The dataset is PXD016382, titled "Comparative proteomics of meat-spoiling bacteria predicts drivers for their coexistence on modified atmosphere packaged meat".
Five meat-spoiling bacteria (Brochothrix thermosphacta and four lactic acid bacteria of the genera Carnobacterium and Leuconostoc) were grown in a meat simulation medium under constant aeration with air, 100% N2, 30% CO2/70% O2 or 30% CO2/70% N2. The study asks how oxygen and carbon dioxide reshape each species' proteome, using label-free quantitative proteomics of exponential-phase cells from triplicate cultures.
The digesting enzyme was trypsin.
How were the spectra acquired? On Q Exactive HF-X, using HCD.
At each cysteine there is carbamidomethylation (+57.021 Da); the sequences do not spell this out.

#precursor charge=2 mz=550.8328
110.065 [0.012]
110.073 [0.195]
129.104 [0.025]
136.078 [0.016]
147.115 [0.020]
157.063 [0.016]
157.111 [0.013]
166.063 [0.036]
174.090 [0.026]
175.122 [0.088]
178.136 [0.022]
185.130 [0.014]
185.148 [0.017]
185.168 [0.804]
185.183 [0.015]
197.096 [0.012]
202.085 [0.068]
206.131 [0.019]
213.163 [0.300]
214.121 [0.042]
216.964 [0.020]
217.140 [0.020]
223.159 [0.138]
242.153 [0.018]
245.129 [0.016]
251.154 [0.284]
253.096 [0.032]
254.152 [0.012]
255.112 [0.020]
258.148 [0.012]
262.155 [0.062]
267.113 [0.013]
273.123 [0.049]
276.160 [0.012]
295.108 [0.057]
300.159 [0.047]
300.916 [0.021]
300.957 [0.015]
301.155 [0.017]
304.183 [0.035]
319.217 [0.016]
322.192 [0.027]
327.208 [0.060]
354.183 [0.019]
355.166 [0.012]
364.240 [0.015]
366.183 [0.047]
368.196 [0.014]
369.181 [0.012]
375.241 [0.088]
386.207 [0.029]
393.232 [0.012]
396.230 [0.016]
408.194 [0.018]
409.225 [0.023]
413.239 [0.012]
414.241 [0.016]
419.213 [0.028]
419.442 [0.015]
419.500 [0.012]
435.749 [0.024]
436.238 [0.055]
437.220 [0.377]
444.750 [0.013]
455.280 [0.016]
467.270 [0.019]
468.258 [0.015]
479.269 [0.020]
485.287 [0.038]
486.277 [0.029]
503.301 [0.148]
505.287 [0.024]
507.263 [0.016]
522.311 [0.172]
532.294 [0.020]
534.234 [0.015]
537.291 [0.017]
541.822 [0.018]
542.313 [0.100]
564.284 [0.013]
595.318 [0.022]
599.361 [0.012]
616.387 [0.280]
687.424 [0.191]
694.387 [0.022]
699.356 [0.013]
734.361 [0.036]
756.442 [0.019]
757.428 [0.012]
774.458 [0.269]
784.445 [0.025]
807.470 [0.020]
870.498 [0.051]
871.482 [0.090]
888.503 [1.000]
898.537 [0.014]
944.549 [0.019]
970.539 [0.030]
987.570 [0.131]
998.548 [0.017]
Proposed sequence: IVNSALQLSR (very high, 99%)
Mods: none; Precursor error: +14.6 ppm; Share of listed intensity explained: 63%; Measured neutral mass: 1099.651 Da
Ion assignments: 157.111 -> y1-H2O+; 174.090 -> internal NS-CO; 175.122 -> y1+; 185.130 -> internal AL; 185.168 -> a2+; 202.085 -> internal NS; 213.163 -> b2+; 214.121 -> internal VN; 242.153 -> internal LQ; 245.129 -> y2-NH3+; 255.112 -> internal NSA-H2O; 262.155 -> y2+; 273.123 -> internal NSA; 301.155 -> internal VNS; 327.208 -> b3+; 375.241 -> y3+; 386.207 -> internal NSAL; 396.230 -> b4-H2O+; 414.241 -> b4+; 435.749 -> y8-H2O++; 436.238 -> y8-NH3++; 444.750 -> y8++; 467.270 -> b5-H2O+; 485.287 -> y4-H2O+; 486.277 -> y4-NH3+; 503.301 -> y4+; 541.822 -> precursor-H2O++; 599.361 -> y5-NH3+; 616.387 -> y5+; 687.424 -> y6+; 756.442 -> y7-H2O+; 757.428 -> y7-NH3+; 774.458 -> y7+; 870.498 -> y8-H2O+; 871.482 -> y8-NH3+; 888.503 -> y8+; 970.539 -> y9-NH3+; 987.570 -> y9+